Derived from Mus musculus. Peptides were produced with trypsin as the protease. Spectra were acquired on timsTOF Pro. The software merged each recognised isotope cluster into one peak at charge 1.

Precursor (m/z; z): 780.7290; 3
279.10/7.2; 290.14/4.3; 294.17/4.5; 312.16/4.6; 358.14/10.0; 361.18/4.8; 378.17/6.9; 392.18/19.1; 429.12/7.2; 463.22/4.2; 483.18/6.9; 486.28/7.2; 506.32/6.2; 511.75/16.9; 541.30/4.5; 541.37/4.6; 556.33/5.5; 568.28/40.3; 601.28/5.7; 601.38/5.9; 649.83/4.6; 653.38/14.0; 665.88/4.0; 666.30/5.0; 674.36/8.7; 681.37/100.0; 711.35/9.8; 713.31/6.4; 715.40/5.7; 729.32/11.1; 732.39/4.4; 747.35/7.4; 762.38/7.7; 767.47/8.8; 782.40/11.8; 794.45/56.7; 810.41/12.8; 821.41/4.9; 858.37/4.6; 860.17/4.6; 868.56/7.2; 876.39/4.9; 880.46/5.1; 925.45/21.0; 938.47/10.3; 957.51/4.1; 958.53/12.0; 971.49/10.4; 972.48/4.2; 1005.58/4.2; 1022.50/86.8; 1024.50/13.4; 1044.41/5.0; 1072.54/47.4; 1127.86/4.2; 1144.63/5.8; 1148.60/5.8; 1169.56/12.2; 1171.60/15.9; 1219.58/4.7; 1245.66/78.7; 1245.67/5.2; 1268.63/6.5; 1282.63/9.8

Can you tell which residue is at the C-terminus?
K, that is, lysine.

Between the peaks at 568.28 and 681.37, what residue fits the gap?
The residue matching the gap of 113.09 is leucine or isoleucine (L/I), residue mass 113.08.

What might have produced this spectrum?
* HGYPLILYDVFPDVC[Carbamidomethyl]KEFK [0.99]

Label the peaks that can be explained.
681.37 (b6), 1022.50 (y8), 794.45 (b7), 1072.54 (b9), 568.28 (b5), 925.45 (y7), 392.18 (int LYD), 511.75 (y8 2+), 1171.60 (b10), 653.38 (a6), 810.41 (y6), 1169.56 (y9), 729.32 (int PDVC[Carbamidomethyl]KE), 358.14 (b3), 711.35 (y5), 279.10 (int YD), 378.17 (int YDV), 1268.63 (y10), 715.40 (int PLILYD), 821.41 (y13-H2O 2+), 312.16 (int PDV), 294.17 (y2), 463.22 (y7 2+), 957.51 (b8)

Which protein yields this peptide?
3-hydroxyisobutyrate dehydrogenase, mitochondrial (Hibadh, Q99L13), residues 60 to 78.

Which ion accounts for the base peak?
m/z 681.37 = b6; the first 6 residues (HGYPLI), charge 1+.

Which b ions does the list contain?
b3, b5, b6, b7, b8, b9 and b10.